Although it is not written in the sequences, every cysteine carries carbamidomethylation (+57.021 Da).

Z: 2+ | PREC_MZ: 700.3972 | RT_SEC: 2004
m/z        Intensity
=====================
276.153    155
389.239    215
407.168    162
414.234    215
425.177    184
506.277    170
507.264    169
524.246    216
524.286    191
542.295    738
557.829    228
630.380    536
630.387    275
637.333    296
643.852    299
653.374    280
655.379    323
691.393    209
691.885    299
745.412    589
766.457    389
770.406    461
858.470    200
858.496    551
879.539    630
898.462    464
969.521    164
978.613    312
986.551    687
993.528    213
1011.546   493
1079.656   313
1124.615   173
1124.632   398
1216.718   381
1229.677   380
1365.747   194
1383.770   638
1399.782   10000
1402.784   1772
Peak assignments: 276.153 [y2], 389.239 [y3], 630.380 [y5], 745.412 [y6], 858.496 [y7], 986.551 [y8], 557.829 [y9(2+)], 1229.677 [y10], 643.852 [y11(2+)], 414.234 [b4], 542.295 [b5], 655.379 [b6], 770.406 [b7], 898.462 [b8], 1011.546 [b9], 506.277 [b9(2+)], 1124.632 [b10], 969.521 [y8-NH3], 524.286 [b5-H2O], 993.528 [b9-H2O], 691.393 [prec-H2O(2+)], 691.885 [prec-NH3(2+)], 1399.782 [prec]
Match: LGDKQIDQLIEK [50%]; or LGDKQLDQLIEK [50%]
Mass alone cannot separate the I and L versions.

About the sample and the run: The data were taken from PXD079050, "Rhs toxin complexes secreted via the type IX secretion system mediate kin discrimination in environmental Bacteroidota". The sample was sourced from Chryseobacterium nematophagum. Experimental condition: material: culture supernatant (secreted proteins); genotype: wild type; time: overnight culture; extract: TCA precipitation. Digestion: trypsin. Which instrument? timsTOF HT.